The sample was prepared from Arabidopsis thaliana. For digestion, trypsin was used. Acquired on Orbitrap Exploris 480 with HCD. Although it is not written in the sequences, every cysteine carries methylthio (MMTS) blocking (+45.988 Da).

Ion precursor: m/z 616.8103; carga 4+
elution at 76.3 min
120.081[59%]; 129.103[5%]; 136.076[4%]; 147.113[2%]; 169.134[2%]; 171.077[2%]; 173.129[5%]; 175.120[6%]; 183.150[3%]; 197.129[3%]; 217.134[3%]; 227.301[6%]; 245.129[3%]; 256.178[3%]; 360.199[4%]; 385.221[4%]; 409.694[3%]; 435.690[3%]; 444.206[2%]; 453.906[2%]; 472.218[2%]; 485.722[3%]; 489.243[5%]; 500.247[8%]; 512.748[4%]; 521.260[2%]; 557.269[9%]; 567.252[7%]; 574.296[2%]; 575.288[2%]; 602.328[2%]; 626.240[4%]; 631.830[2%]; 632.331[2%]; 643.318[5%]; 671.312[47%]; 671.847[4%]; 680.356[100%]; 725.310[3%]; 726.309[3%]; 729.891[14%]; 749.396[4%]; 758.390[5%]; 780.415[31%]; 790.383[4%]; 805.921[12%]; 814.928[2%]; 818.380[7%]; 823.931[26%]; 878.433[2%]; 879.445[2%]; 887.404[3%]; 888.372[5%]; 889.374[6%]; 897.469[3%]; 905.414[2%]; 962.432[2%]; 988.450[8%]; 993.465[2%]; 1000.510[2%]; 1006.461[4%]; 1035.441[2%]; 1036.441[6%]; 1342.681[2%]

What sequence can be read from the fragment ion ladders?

Precursor at m/z 616.8103 and 4+, hence neutral mass 2463.212 Da.

Here is the y series, read from the C-terminus and starting from water plus a proton (19.018):
y1 175.120: +156.102 = R
y3 360.199: +185.079 = tentatively A + N, or G + Q, order unknown
y4 489.243: +129.044 = E
y5 602.328: +113.085 = L/I
y6 749.396: +147.068 = F
y7 878.433: +129.037 = E
y8 993.465: +115.032 = D
Interval from the last y ion to the full peptide (MH+): 1470.75 = a stretch of undetermined residues

Here is the b series, read from the N-terminus and starting from a proton (1.007):
b2 256.178: +255.171 = tentatively R + V, order unknown
b3 385.221: +129.043 = E
b4 500.247: +115.026 = D
b5 557.269: +57.022 = G
b6 671.312: +114.043 = N
b7 818.380: +147.068 = F
b8 905.414: +87.034 = S
b9 1006.461: +101.047 = T

The complement of y 993.465 lies 465.30 from b 1006.461: a stretch of undetermined residues

Together the steps give <255.171>EDGNFST<465.30>DEFLE<185.079>R, with each open stretch written as its mass. I and L are not distinguished.

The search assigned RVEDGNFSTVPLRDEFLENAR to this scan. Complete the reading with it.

RV weighs 255.170, for the gap of 255.171.
VPLR weighs 465.306, for the gap of 465.30.
NA weighs 185.080, for the gap of 185.079.
The peptide's calculated mass is 2463.214 Da.

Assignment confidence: very strong
Interpreted peaks: 120.081 is b2-NH3²⁺; 169.134 is int VP-CO; 175.120 is y1; 197.129 is int VP; 256.178 is b2; 360.199 is y3; 385.221 is b3; 409.694 is b7²⁺; 444.206 is b8-H2O²⁺; 453.906 is y11³⁺; 472.218 is y4-NH3; 489.243 is y4; 500.247 is b4; 557.269 is b5; 575.288 is y9²⁺; 602.328 is y5; 631.830 is y10²⁺; 632.331 is y10²⁺ iso1; 643.318 is a6; 671.312 is b6; 671.847 is y11-NH3²⁺; 680.356 is y11²⁺; 729.891 is y12²⁺; 749.396 is y6; 758.390 is int PLRDEF; 780.415 is y13²⁺; 790.383 is a7; 814.928 is y14-H2O²⁺; 818.380 is b7; 823.931 is y14²⁺; 878.433 is y7; 887.404 is b8-H2O; 897.469 is y15²⁺; 905.414 is b8; 988.450 is b9-H2O; 993.465 is y8; 1006.461 is b9; 1342.681 is y11-NH3